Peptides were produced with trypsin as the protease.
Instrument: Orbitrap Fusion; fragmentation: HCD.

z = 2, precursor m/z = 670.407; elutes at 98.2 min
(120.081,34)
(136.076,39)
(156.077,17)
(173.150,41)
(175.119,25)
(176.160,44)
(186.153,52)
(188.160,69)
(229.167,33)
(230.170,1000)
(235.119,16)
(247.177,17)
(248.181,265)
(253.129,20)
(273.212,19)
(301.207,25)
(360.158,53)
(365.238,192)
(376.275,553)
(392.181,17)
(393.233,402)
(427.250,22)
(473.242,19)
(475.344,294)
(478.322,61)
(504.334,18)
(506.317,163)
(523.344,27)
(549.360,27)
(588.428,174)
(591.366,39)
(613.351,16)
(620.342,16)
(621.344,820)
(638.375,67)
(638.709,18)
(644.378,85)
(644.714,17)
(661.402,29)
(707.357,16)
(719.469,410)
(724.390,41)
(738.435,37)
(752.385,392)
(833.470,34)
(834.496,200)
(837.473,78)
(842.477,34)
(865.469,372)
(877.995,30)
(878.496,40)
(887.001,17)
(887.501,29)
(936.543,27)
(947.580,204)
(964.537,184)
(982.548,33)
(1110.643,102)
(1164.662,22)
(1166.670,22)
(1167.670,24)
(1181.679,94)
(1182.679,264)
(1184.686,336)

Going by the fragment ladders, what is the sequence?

Converting the precursor at m/z 670.407 (2+) to neutral mass gives 1338.799 Da.

Series: y; read from: C-terminus; start: water plus a proton (19.018):
y1 376.275: +357.257 = K(+229.16)
y2 475.344: +99.069 = V
y3 588.428: +113.084 = L/I
y4 719.469: +131.041 = M
y5 834.496: +115.027 = D
y6 947.580: +113.084 = L/I
The last y ion falls 392.23 short of MH+, which corresponds to Y with the terminal +229.16

Start at 1.007 (a proton) and follow the b series from the N-terminus:
b1 393.233: +392.226 = Y with the terminal +229.16
b2 506.317: +113.084 = L/I
b3 621.344: +115.027 = D
b4 752.385: +131.041 = M
b5 865.469: +113.084 = L/I
b6 964.537: +99.068 = V
Difference between MH+ less water and the last b ion: 357.26 = K(+229.16)

The spectrum is assigned to [TMT6plex]-YLDMLVK[TMT6plex], calculated mass 1338.799 Da. These steps cannot tell L from I.

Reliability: 99%
Peak assignments:
ion	m/z
immonium Y	136.076
intact tag	230.170
int(LDM)	360.158
a1	365.238
y1	376.275
b1	393.233
int(LDML)	473.242
y2	475.344
a2	478.322
b2	506.317
y3	588.428
b3	621.344
prec-H2O 2+	661.402
y4	719.469
a4	724.390
b4	752.385
y5	834.496
a5	837.473
b5	865.469
a6	936.543
y6	947.580
b6	964.537